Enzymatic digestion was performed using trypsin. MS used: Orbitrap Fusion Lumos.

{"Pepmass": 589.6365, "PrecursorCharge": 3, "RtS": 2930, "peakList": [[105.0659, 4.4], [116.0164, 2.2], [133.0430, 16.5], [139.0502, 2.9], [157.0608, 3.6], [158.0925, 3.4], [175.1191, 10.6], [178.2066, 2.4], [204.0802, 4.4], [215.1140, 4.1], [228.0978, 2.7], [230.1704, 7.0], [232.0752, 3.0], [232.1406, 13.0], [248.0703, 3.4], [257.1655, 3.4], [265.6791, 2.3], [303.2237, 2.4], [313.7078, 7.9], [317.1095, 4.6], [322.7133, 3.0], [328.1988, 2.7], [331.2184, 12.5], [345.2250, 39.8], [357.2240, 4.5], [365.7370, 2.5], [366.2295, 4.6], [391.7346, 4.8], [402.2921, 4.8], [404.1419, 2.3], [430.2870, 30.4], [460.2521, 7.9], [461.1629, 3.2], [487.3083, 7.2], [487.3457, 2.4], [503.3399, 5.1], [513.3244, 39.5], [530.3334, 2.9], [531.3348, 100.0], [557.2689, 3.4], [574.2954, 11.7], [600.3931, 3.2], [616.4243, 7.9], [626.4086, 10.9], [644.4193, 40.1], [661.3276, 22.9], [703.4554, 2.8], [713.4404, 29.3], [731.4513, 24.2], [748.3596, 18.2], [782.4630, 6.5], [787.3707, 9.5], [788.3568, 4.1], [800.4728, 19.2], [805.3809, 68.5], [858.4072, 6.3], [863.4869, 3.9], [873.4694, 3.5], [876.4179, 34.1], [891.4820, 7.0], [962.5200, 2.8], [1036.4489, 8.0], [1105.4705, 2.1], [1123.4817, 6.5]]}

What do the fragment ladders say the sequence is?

The precursor at m/z 589.6365, charge 3+, has a neutral mass of 1765.888 Da.

y ladder as read from the C-terminus, with water plus a proton (19.018) as the base:
y1 175.1191: +156.1013 = R
y2 232.1406: +57.0215 = G
y3 345.2250: +113.0844 = L/I
y4 460.2521: +115.0271 = D
y5 574.2954: +114.0433 = N
y6 661.3276: +87.0322 = S
y7 748.3596: +87.0320 = S
y8 805.3809: +57.0213 = G
y9 876.4179: +71.0370 = A
y10 1036.4489: +160.0310 = C(+57.02)
y11 1123.4817: +87.0328 = S
From: last y ion; to: whole peptide (MH+); difference: 643.41 = an open gap

b ions read from the N-terminal end; the starting point is a proton (1.007):
b1 331.2184: +330.2111 = T with the terminal +229.16
b2 430.2870: +99.0686 = V
b3 531.3348: +101.0478 = T
b4 644.4193: +113.0845 = L/I
b5 731.4513: +87.0320 = S
b6 891.4820: +160.0307 = C(+57.02)
b7 962.5200: +71.0380 = A

The spectrum is assigned to [TMT6plex]-TVTISC[Carbamidomethyl]AGSSNDIGR, calculated mass 1765.883 Da. Note that the steps do not separate L from I.

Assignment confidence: high
Fragment matches:
133.0430	immonium C(cam)
158.0925	y1-NH3
175.1191	y1
204.0802	internal C[Carbamidomethyl]A-CO
215.1140	y2-NH3
230.1704	whole tag
232.0752	internal C[Carbamidomethyl]A
232.1406	y2
248.0703	internal SC[Carbamidomethyl]
303.2237	a1
317.1095	internal SND
328.1988	y3-NH3
331.2184	b1
345.2250	y3
402.2921	a2
404.1419	internal SSND
430.2870	b2
460.2521	y4
503.3399	a3
513.3244	b3-H2O
531.3348	b3
557.2689	y5-NH3
574.2954	y5
616.4243	a4
626.4086	b4-H2O
644.4193	b4
661.3276	y6
703.4554	a5
713.4404	b5-H2O
731.4513	b5
748.3596	y7
787.3707	y8-H2O
788.3568	y8-NH3
805.3809	y8
858.4072	y9-H2O
863.4869	a6
873.4694	b6-H2O
876.4179	y9
891.4820	b6
962.5200	b7
1036.4489	y10
1105.4705	y11-H2O
1123.4817	y11